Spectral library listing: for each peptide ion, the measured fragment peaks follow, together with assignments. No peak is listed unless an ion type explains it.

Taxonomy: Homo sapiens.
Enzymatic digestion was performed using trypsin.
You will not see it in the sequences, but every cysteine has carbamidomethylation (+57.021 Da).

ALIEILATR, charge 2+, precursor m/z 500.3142
157.133 47 a2
158.092 2 y1-NH3
175.119 9 y1
185.128 33 b2
199.181 7 int. LI-CO
215.139 12 int. IE-CO
227.176 3 int. LI
243.134 21 int. IE
259.139 3 y2-NH3
276.167 4 y2
298.212 9 b3
330.177 4 y3-NH3
338.208 2 int. LIE-H2O
347.203 15 y3
356.218 7 int. LIE
399.259 2 a4
409.247 1 b4-H2O
427.254 8 b4
443.262 2 y4-NH3
460.287 34 y4
540.337 1 b5
573.371 59 y5
684.404 9 y6-H2O
702.414 100 y6
815.497 69 y7
Estimated confidence: secure

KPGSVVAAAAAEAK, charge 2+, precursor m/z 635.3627
129.102 100 y1-H2O
130.086 18 y1-NH3
147.113 39 y1
200.140 14 y2-H2O
218.150 56 y2
226.156 11 b2
242.114 11 int. PGS
285.157 12 int. AAAA
313.189 14 int. VAAA
329.184 12 y3-H2O
341.181 17 int. PGSV
426.749 11 b10++
702.378 48 y8
781.451 16 b9
801.447 33 y9
852.492 41 b10
900.518 15 y10
923.531 27 b11
1044.575 58 y12
1052.570 31 b12
1123.606 13 b13
1141.620 95 y13
Estimated confidence: secure